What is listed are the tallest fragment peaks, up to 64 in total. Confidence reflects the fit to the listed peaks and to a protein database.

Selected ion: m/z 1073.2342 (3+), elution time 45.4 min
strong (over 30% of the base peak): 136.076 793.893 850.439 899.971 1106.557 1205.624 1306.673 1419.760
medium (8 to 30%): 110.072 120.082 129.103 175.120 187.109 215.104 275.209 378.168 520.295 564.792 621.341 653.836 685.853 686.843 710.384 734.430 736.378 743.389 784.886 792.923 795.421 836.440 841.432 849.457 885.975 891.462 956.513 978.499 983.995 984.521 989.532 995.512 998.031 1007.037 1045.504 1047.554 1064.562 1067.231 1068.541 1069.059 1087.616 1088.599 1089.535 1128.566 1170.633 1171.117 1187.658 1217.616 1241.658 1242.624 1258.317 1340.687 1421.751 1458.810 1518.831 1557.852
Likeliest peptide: DVYSGLDKHLIETDLVLTVQEDITNMKK
Estimated confidence: confident, 99%
Other possibilities: none close
PTMs: none; Molecular formula: C141H233N35O48S; Error: +6.8 ppm; Intensity explained: 74%; Backbone bonds with an ion: 19 of 27; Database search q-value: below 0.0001; From protein: Small ribosomal subunit protein uS13 (rps13, Q6LXN1); Neutral mass: 3216.681 Da
Peak annotations: 275.209 [y2], 520.295 [y4], 621.341 [y5], 734.430 [y6], 849.457 [y7], 978.499 [y8], 1106.557 [y9], 1205.624 [y10], 1306.673 [y11], 653.836 [y11^2+], 1419.760 [y12], 710.384 [y12^2+], 1518.831 [y13], 1170.633 [y20^2+], 215.104 [b2], 378.168 [b3], 1128.566 [b10], 564.792 [b10^2+], 1241.658 [b11], 685.853 [b12^2+], 736.378 [b13^2+], 793.893 [b14^2+], 850.439 [b15^2+], 899.971 [b16^2+], 956.513 [b17^2+], 1007.037 [b18^2+], 1242.624 [b22^2+], 129.103 [y1-18], 1089.535 [y9-17], 784.886 [b14-18^2+], 841.432 [b15-18^2+], 891.462 [b16-17^2+], 998.031 [b18-18^2+], 1340.687 [b24-18^2+], 187.109 [a2], 1067.231 [precursor-18^3+], 110.072 [imm H], 136.076 [imm Y]

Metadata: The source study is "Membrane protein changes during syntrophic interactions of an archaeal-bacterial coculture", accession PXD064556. The study covers Nitratidesulfovibrio vulgaris str. Hildenborough and Methanococcus maripaludis S2. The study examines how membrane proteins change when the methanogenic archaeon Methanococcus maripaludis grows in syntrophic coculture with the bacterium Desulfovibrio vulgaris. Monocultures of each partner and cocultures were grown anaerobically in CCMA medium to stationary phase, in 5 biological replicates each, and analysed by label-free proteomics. Recorded for this sample: material: whole cells; medium: CCMA medium, anaerobic, 37 °C; time: stationary phase. Proteins were subjected to digestion with trypsin. The peptide ions were fragmented by HCD; the mass spectrometer was Orbitrap Exploris 480.